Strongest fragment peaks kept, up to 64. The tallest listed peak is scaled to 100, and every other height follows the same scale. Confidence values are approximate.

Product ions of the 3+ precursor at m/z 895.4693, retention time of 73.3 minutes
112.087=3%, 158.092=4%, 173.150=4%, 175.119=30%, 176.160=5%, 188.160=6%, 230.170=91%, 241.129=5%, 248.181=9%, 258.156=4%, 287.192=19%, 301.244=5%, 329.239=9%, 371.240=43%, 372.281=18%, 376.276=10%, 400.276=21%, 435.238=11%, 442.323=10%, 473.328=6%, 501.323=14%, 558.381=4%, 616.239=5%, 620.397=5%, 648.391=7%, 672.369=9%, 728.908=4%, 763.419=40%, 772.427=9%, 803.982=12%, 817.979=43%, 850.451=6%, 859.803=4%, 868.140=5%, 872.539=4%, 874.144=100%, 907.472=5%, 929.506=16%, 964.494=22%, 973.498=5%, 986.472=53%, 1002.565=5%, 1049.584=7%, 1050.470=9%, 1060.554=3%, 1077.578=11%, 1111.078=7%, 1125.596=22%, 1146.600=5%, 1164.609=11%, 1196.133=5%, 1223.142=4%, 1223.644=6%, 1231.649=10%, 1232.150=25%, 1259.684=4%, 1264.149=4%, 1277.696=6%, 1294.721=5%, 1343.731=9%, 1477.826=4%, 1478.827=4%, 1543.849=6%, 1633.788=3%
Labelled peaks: 874.144 p-CH4SO³⁺, 230.170 whole tag, 986.472 y9-CH4SO, 817.979 b12²⁺, 371.240 y3-CH4SO, 763.419 b5, 175.119 y1, 964.494 b8, 1125.596 b18²⁺, 400.276 b2, 287.192 b1, 372.281 a2, 501.323 b3, 1164.609 b10, 1077.578 b9, 435.238 y3, 1343.731 y10-CH4SO, 1050.470 y9, 648.391 b4, 1049.584 a9, 850.451 b6, 473.328 a3, 1543.849 y12-CH4SO, 1277.696 b11, 1146.600 b10-H2O, 907.472 b7, 616.239 PSANMD internal, 1002.565 b16²⁺, 620.397 a4, 558.381 SIK(+229.16) internal, 158.092 y1-NH3, 1259.684 b11-H2O, 258.156 y2-CH4SO, 112.087 imm. R-NH3
Ranking:
* (+229.16)-GITFDSGGISIK(+229.16)PSANMDLM(+15.99)R (prob. 0.95)
Theoretical neutral mass: 2683.4079 Da; Mass error: -8.1 ppm; Intensity explained: 75%; Cleavages seen: 15 of 20

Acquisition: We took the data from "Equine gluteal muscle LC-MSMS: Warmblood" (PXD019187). Species sampled: Equus caballus. Recorded for this sample: strain: Warmblood; material: gluteus medius muscle; mixed groups: myofibrillar myopathy and control horses in one TMT10 set; extract: RIPA buffer protein extract, tryptic peptides. enzyme=trypsin. Instrument used: Q Exactive HF.